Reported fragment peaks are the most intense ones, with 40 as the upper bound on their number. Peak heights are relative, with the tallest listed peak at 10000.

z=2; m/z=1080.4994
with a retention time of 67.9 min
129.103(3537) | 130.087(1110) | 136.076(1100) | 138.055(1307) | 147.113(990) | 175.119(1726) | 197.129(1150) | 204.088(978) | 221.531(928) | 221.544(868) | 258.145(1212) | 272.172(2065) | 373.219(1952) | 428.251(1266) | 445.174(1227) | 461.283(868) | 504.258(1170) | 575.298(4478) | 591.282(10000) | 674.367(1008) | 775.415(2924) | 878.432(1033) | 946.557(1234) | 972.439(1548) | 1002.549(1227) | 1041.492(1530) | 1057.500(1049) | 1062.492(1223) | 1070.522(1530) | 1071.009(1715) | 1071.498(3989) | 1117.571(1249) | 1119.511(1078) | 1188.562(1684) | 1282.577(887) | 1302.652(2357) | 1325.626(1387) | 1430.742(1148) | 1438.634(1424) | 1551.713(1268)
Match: LTEVDNYHFYSSIPSMEK (prob. 90%)
Modified residues: none
Molecular formula: C97H142N22O32S
Theoretical neutral mass: 2158.9881 Da
Error: -1.8 ppm
Backbone bonds with an ion: 6 of 17
Source protein: Nuclear factor erythroid 2-related factor 2 (NFE2L2, Q16236)
Residues: 220-237
Order not fixed by the main ion series: L1-Y7, S11-I13, P14-E17
Interpreted peaks: 591.282 y5; 1071.498 prec-H2O^2; 129.103 y1-H2O; 1188.562 y10; 972.439 b8; 1041.492 y9; 1438.634 b12-H2O; 1325.626 y11; 1551.713 b13-H2O; 445.174 internal PSME; 258.145 y2-H2O; 197.129 b2-H2O; 130.087 y1-NH3; 136.076 imm. Y; 1119.511 b9; 878.432 y8; 147.113 y1; 1282.577 b10

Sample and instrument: Material from Homo sapiens was analysed. Cleaved with trypsin. Fragmented using HCD.